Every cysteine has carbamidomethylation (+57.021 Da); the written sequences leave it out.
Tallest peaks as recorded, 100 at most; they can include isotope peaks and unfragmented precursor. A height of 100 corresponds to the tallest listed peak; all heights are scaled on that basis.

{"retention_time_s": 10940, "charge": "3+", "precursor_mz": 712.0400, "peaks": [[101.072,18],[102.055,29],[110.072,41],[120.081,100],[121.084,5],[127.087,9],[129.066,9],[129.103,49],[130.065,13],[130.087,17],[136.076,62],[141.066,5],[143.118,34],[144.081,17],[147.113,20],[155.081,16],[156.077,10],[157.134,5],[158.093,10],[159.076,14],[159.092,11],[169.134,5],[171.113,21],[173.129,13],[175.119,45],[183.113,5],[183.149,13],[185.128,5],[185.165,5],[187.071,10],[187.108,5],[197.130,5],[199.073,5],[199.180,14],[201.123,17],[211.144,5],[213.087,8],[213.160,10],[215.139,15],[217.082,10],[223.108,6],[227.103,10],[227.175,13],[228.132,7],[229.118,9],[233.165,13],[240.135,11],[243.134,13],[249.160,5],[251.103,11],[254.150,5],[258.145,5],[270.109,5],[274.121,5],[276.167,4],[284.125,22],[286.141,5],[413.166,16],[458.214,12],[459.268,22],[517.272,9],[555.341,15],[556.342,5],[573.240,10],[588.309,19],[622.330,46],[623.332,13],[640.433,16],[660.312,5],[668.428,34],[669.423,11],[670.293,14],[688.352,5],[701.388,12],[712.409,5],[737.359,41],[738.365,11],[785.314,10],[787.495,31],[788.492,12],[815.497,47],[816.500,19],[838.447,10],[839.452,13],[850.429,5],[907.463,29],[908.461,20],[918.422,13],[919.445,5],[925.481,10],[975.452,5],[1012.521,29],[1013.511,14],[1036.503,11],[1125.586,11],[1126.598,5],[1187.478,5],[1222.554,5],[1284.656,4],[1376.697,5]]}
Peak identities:
102.06: E immonium
120.08: F immonium
121.08: F immonium 13C
127.09: b2-NH3²⁺
136.08: Y immonium
158.09: y1-NH3
159.09: W immonium
175.12: y1
228.13: int. GVA
284.13: int. PGE
286.14: int. GLD
413.17: int. PGEE
459.27: y5
555.34: b4
556.34: b4 13C
622.33: y6
623.33: y6 13C
640.43: a5
660.31: y13²⁺
668.43: b5
737.36: y7
738.37: y7 13C
787.50: a6
788.49: a6 13C
815.50: b6
816.50: b6 13C
850.43: y8
907.46: y9
908.46: y9 13C
1036.50: y10
1222.55: y12
1284.66: b11
Shortlist:
  RLWVIFPGEEGLDYGGVAR | 99%
Share of listed intensity explained: 48%
Backbone bonds with an ion: 11 of 18
Source protein: E3 ubiquitin-protein ligase Itchy homolog (ITCH, Q96J02)
Species: Homo sapiens
Observed mass: 2133.098 Da

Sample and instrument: organism=Homo sapiens. Digested with trypsin. Which fragmentation method? HCD.